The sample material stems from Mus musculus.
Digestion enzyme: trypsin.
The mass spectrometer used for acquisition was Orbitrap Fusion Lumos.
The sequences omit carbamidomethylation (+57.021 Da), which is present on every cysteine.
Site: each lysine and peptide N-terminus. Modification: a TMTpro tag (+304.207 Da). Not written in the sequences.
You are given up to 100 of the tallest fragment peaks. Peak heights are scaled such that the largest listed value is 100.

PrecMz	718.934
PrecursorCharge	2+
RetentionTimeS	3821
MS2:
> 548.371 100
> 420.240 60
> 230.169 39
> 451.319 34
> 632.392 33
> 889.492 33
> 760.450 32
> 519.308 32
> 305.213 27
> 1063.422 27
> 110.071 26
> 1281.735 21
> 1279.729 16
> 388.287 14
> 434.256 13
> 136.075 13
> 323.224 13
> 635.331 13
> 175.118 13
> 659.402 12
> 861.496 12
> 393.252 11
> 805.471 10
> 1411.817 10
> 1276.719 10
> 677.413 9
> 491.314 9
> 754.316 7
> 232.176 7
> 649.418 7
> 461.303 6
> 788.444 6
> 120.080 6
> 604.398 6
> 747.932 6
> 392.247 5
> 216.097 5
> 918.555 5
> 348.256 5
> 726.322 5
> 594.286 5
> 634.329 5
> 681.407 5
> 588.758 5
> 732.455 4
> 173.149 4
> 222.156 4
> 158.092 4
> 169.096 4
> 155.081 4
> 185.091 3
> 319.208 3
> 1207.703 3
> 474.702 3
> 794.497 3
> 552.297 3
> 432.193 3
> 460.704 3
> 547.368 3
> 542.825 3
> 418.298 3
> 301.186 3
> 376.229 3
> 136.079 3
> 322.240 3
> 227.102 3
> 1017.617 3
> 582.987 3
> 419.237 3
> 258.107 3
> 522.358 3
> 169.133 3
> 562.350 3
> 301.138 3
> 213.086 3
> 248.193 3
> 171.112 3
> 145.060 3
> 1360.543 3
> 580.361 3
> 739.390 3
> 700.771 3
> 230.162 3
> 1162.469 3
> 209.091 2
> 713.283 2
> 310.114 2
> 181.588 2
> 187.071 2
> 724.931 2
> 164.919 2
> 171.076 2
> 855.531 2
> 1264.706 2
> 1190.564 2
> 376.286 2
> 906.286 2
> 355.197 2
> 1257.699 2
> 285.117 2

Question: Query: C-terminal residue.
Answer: Lysine, symbol K.

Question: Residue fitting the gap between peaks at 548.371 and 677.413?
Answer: Observed difference: 129.042. Matching residue: glutamate (E). Residue mass: 129.043.

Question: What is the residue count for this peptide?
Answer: Residue count: 7.

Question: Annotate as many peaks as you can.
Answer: y1 +K = 451.32, y2 +P = 548.37, y3 +E = 677.41, y4 +Q = 805.47, y5 +L = 918.56, y6 +V = 1017.62, b1 +D = 420.24, b2 +V = 519.31, b3 +L = 632.39, b4 +Q = 760.45, b5 +E = 889.49, y3-H2O = 659.40, y4-NH3 = 788.44, a1 = 392.25, a2 = 491.31, a3 = 604.40, a4 = 732.46, a5 = 861.50, int(EP-H2O) = 209.09, int(EP) = 227.10, int(QE) = 258.11, tag ion = 305.21

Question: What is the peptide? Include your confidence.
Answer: DVLQEPK, 0.99

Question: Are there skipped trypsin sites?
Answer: Count: 0.

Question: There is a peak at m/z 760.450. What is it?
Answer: mz=760.450; ion=b4; description=the first 4 residues (DVLQ), charge 1+